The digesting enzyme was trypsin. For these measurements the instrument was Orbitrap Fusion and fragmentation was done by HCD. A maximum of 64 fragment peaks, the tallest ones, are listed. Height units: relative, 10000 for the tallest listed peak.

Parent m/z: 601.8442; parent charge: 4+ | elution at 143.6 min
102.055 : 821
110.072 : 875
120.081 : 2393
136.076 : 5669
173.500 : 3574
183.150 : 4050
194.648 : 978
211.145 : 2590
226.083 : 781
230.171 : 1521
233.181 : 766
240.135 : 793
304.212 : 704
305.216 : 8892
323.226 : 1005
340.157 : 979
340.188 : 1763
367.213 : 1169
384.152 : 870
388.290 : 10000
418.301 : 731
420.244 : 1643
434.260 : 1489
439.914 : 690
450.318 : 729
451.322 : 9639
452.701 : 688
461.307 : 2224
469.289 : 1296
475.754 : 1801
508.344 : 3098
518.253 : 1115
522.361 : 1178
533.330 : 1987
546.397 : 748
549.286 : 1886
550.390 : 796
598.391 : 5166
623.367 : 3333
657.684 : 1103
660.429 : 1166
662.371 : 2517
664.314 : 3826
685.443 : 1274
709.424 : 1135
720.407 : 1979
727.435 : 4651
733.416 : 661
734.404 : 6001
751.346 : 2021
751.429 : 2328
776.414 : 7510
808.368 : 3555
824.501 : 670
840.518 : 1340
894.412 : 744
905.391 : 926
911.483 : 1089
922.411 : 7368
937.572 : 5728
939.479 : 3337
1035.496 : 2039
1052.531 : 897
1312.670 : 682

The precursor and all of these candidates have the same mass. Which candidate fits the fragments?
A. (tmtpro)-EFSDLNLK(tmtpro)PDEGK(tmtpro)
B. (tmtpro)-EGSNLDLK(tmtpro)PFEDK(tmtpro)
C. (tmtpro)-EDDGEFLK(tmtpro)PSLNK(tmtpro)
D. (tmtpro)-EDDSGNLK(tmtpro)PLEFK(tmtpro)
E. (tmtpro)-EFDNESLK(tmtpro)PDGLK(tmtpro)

Selected: D, (tmtpro)-EDDSGNLK(tmtpro)PLEFK(tmtpro).

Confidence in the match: confident, 99%
Annotation:
451.322 → y1
305.216 → intact tag
922.411 → b6
734.404 → b8^2
937.572 → y5
598.391 → y2
727.435 → y3
664.314 → b3
808.368 → b5
120.081 → immonium F
1035.496 → b7
751.346 → b4
549.286 → b2
340.188 → int PLE
434.260 → b1
840.518 → y4
469.289 → y5^2
685.443 → y6^2
709.424 → y3-18
905.391 → b6-17
102.055 → immonium E
894.412 → a6